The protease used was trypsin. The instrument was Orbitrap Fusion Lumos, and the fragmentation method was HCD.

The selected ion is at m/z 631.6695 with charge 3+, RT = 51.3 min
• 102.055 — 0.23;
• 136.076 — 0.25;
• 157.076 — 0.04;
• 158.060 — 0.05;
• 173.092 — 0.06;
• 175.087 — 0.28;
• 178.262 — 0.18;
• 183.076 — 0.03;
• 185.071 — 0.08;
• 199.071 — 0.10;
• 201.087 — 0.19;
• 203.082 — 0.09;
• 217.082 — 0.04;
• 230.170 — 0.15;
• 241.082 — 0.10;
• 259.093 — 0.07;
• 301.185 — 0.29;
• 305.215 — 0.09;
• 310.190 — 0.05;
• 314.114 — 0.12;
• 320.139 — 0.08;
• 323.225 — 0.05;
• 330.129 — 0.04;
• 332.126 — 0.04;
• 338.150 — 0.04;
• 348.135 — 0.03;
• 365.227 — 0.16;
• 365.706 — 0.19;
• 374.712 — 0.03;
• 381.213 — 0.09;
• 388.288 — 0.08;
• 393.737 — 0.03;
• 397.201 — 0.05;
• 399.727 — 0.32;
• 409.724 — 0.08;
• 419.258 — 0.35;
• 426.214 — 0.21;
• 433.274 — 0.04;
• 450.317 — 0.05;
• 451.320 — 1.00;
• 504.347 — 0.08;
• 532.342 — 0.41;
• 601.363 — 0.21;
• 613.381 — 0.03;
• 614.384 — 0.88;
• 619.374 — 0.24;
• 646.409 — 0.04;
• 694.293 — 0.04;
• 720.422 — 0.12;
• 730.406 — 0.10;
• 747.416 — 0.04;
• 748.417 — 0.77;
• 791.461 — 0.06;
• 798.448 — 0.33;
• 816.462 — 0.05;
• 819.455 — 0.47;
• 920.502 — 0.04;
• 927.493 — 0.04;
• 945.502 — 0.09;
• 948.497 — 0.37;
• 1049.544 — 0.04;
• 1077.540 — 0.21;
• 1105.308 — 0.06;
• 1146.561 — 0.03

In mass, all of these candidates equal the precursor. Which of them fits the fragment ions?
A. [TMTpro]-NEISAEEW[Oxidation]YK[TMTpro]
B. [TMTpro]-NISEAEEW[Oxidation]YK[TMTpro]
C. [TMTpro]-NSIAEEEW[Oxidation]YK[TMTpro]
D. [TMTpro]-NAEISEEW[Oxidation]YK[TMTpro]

Answer B: [TMTpro]-NISEAEEW[Oxidation]YK[TMTpro]. b and y ions matched in the spectrum: 9 for A, 11 for B, 9 for C and 8 for D.

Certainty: strong, 90%
Ions assigned: 102.055 = imm. E | 136.076 = imm. Y | 173.092 = EA-28 internal | 183.076 = EA-18 internal | 199.071 = SE-18 internal | 201.087 = EA internal | 217.082 = SE internal | 241.082 = EE-18 internal | 259.093 = EE internal | 305.215 = cleaved tag | 314.114 = EW[Oxidation]-18 internal | 330.129 = EAE internal | 332.126 = EW[Oxidation] internal | 419.258 = b1 | 451.320 = y1 | 504.347 = a2 | 532.342 = b2 | 601.363 = b3-18 | 614.384 = y2 | 619.374 = b3 | 720.422 = a4 | 730.406 = b4-18 | 748.417 = b4 | 791.461 = a5 | 798.448 = y3-18 | 816.462 = y3 | 819.455 = b5 | 920.502 = a6 | 927.493 = y4-18 | 945.502 = y4 | 948.497 = b6 | 1049.544 = a7 | 1077.540 = b7